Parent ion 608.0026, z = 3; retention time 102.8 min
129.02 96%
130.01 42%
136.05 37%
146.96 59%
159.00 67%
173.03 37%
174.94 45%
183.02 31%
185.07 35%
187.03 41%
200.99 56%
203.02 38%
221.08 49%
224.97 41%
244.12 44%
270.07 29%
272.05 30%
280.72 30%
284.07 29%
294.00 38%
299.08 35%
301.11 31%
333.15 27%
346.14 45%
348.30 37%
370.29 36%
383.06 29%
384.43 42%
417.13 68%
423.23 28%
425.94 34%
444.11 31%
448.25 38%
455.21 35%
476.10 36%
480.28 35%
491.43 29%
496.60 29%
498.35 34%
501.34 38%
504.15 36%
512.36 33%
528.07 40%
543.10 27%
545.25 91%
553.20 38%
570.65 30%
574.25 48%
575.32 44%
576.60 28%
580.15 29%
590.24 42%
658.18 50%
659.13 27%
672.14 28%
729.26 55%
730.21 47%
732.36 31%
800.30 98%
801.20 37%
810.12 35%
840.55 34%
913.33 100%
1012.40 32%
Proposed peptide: (+43.01)-VSEKVSHVLAALQAGNR
P(correct): 0.65
Runners-up: VSEK(+43.01)VSHVLAALQAGNR, 0.20
The peaks do not settle the modification site.
Protein: Talin-1 (TLN1, Q9Y490)
Position in protein: 1957-1973
Measured neutral mass: 1820.986 Da
Peaks accounted for under the best match:
| m/z | ion |
|---|---|
| 174.94 | y1 |
| 346.14 | y3 |
| 417.13 | y4 |
| 545.25 | y5 |
| 658.18 | y6 |
| 729.26 | y7 |
| 800.30 | y8 |
| 913.33 | y9 |
| 1012.40 | y10 |
| 732.36 | y14++ |
| 840.55 | y16++ |
| 244.12 | b4++ |
| 455.21 | b8++ |
| 659.13 | y6 isotope |
| 801.20 | y8 isotope |

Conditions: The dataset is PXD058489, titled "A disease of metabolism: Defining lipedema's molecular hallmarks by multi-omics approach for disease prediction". The analysed material came from Homo sapiens. The sample: run type: fraction series; material: subcutaneous adipose tissue; fraction: gel slice 1. The protease here was trypsin. Mass spectrometer used: Orbitrap Fusion Lumos. Fragment masses are of low resolution, good to about 0.5 m/z.